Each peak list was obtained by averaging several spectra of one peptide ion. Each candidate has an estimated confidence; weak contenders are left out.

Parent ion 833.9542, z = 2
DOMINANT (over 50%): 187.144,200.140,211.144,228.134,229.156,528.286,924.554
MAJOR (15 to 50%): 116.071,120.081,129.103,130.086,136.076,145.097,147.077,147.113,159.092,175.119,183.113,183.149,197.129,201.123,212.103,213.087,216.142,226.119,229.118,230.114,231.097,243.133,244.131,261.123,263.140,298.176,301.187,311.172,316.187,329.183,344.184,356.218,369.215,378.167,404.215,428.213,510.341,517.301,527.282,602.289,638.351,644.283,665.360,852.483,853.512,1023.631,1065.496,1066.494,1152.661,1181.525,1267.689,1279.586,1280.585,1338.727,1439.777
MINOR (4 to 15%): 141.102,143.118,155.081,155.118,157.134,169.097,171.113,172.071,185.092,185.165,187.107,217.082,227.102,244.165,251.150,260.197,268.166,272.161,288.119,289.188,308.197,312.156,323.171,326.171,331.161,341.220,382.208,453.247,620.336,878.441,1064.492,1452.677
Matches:
1) NLTADEVATLEHLLK (firm, 99%)
PTMs: none | Molecular formula: C73H123N19O25 | Share of listed intensity explained: 28% | Residues whose order the peaks leave open: N1-L2, T9-E11, H12-L13
Marked peaks:
- y(1)+, 147.113
- y(2)+, 260.197
- y(4)+, 510.341
- y(7)+, 853.512
- y(8)+, 924.554
- y(10)+, 1152.661
- y(11)+, 1267.689
- y(12)+, 1338.727
- y(13)+, 1439.777
- b(2)+, 228.134
- b(3)+, 329.183
- b(6)+, 644.283
- y(1)-H2O+, 129.103
- y(1)-NH3+, 130.086
- b(3)-H2O+, 311.172
- b(3)-NH3+, 312.156
- b(4)-H2O+, 382.208
- a(2)+, 200.140
- a(3)+, 301.187
- internal VAT, 272.161
- internal TAD, 288.119
- internal TLE-H2O, 326.171
- internal TLE, 344.184

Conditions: Sample origin: Escherichia coli. MS/MS fragmentation: HCD.